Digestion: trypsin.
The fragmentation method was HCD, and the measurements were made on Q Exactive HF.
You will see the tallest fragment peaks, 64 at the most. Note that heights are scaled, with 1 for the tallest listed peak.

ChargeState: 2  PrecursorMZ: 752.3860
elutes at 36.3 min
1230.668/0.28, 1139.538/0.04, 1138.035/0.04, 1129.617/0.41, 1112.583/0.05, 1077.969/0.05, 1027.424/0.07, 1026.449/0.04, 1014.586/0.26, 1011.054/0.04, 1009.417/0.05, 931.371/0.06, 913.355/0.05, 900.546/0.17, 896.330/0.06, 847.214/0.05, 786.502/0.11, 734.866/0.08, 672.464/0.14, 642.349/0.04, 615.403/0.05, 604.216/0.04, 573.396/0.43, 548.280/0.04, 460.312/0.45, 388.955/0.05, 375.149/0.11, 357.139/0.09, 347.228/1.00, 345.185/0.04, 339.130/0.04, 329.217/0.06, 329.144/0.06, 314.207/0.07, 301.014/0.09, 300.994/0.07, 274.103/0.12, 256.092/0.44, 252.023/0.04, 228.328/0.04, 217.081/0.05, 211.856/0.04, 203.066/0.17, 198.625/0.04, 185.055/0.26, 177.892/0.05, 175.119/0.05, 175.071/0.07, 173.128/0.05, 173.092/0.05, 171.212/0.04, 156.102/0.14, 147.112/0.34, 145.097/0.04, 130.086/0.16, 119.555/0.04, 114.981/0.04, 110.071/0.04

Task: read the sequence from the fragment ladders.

Precursor neutral mass is 1502.757 Da (m/z 752.3860, charge state 2+).

y series, reading in from the C-terminus, initial value water plus a proton (19.018):
y1 147.112: +128.094 = K
y 347.228: +200.116 = possibly L/I + S, or T + V
y 460.312: +113.084 = L/I
y 573.396: +113.084 = L/I
y 672.464: +99.068 = V
y 786.502: +114.038 = N
y 900.546: +114.044 = N
y 1014.586: +114.040 = N
y 1129.617: +115.031 = D
y 1230.668: +101.051 = T
From the last y ion to the whole peptide (MH+): 273.10 = possibly S + W

b-ion ladder, read starting at the N-terminus, from a single proton (1.007):
b2 203.066: +202.059 = possibly A + M, or C + V, or D + S
b3 274.103: +71.037 = A
b4 375.149: +101.046 = T
b6 604.216: +229.067 = possibly D + N
b 931.371: +327.155 = an unassigned stretch

Combined: [202.059 Da]ATDNNNVLL[200.116 Da]K. These steps give only the mass of each gap. L is written for L/I.

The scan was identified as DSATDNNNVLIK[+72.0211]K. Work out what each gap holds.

Gap 202.059 -> DS (202.059)
Gap 200.116 -> K[+72.0211] (200.116)
Total: 1502.758 Da calculated, 1502.757 Da from the precursor.

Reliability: 90%
Peak assignments:
y1 +K: 147.112
y2 +K[+72.0211]: 347.228
y3 +I: 460.312
y4 +L: 573.396
y5 +V: 672.464
y6 +N: 786.502
y7 +N: 900.546
y8 +N: 1014.586
y9 +D: 1129.617
y10 +T: 1230.668
b2 +DS: 203.066
b3 +A: 274.103
b4 +T: 375.149
b6 +DN: 604.216
b9 +NNV: 931.371
y1-NH3: 130.086
y2-H2O: 329.217
y9-NH3: 1112.583
y11-H2O 2+: 642.349
b2-H2O: 185.055
b3-H2O: 256.092
b4-H2O: 357.139
b9-H2O: 913.355
b10-H2O: 1026.449
b10-NH3: 1027.424
b11-H2O: 1139.538
a2: 175.071
internal AT-CO: 145.097
internal AT: 173.092
internal TD: 217.081
internal IK[+72.0211]: 314.207